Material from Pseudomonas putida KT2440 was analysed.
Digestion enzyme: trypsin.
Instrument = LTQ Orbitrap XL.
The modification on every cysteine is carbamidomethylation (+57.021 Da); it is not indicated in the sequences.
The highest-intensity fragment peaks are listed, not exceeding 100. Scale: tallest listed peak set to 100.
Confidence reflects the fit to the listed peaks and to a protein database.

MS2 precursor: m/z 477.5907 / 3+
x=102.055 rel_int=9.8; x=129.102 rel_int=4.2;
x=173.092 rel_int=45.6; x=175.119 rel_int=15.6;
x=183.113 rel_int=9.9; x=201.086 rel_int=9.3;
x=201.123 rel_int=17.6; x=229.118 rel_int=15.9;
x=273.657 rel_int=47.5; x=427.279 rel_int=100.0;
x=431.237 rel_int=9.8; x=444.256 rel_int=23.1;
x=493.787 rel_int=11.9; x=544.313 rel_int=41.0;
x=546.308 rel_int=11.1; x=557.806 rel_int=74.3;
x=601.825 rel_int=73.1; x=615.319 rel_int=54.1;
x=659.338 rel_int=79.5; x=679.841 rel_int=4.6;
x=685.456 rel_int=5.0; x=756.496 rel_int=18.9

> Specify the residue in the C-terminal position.
Arginine, R.

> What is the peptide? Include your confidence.
1) LDDTVILDGASRR (almost certain)

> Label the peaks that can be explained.
y1 175.119
a2 201.123
b2 229.118
y5^2 273.657
y8^2 444.256
y9^2 493.787
y10^2 544.313
y5 546.308
y11^2 601.825
y12^2 659.338

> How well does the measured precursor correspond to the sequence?
We calculate m/z 477.5914, so the error is -1.6 ppm.

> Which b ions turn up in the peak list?
b2.

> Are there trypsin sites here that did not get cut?
Missed sites: 1, after R12.

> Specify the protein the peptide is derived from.
DNA mismatch repair protein MutS (mutS, Q88ME7), residues 260 to 272.